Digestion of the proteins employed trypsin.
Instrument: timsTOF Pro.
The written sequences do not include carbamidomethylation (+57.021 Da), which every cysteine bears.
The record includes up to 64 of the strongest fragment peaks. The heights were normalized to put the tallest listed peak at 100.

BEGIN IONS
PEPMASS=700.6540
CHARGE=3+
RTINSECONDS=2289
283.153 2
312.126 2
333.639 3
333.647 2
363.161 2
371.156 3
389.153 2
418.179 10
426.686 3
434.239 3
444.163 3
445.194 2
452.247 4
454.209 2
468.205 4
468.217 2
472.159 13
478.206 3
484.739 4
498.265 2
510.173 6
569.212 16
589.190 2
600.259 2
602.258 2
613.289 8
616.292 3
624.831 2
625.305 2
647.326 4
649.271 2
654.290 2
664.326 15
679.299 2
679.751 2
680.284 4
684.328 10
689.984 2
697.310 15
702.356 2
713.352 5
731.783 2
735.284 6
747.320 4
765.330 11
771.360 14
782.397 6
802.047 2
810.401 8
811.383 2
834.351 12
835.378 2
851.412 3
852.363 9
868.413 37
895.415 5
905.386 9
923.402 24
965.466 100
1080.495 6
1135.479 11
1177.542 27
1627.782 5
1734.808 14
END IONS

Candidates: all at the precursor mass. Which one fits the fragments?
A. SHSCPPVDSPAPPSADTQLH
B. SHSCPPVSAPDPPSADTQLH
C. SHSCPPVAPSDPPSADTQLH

B, SHSCPPVSAPDPPSADTQLH. Tally of matched b and y ions: 13 for A, 17 for B and 14 for C.

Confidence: confident
Ions assigned:
  312.126 b3
  333.639 b6 2+
  371.156 internal-SAPD
  426.686 b8 2+
  444.163 a4
  452.247 internal-PPVSA
  454.209 internal-CPPV
  468.205 internal-PPSAD
  472.159 b4
  498.265 y4
  569.212 b5
  600.259 internal-PSADTQ
  613.289 y5
  684.328 y6
  747.320 b7-H2O
  765.330 b7
  771.360 y7
  834.351 b8-H2O
  852.363 b8
  868.413 y8
  905.386 b9-H2O
  923.402 b9
  965.466 y9
  1080.495 y10
  1135.479 b11
  1177.542 y11